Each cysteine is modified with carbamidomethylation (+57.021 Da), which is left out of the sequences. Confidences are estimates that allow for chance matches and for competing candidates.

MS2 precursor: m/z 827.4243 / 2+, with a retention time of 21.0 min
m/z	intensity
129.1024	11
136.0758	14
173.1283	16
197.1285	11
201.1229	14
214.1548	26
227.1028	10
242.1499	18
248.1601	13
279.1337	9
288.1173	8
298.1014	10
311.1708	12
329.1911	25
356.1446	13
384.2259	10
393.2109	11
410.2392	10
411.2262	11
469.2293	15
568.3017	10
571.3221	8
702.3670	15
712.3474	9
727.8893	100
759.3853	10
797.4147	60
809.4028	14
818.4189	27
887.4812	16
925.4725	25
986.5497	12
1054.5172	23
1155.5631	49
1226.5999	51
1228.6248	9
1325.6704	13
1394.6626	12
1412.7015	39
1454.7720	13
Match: QLSVATEQPELEGPR
Est. probability: 0.99
Calculated monoisotopic mass: 1652.8370 Da
Mass error: -1.8 ppm
Matched intensity: 57%
Source protein: Nucleolar RNA helicase 2 (DDX21, Q9NR30)
Precursor neutral mass: 1652.834 Da
Order not fixed by the main ion series: Q1-L2, S3-V4, P9-E10, L11-E12, G13-R15
Peak assignments: y3+ 329.1911 | y5+ 571.3221 | y7+ 797.4147 | y8+ 925.4725 | y9+ 1054.5172 | y10+ 1155.5631 | y11+ 1226.5999 | y13+ 1412.7015 | b2+ 242.1499 | b3-H2O+ 311.1708 | b4-H2O+ 410.2392 | b4-NH3+ 411.2262 | b7-NH3+ 712.3474 | a2+ 214.1548 | p-H2O++ 818.4189 | LS-CO internal 173.1283 | LS internal 201.1229 | PE internal 227.1028 | PELE internal 469.2293

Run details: The material is from Homo sapiens. Sample conditions: run type: fraction series; strain: MHCC97H; material: cells; health: hepatocellular carcinoma; method: Q Exactive, data-dependent LC-MS/MS; fraction: fraction 21. Fragmentation = HCD.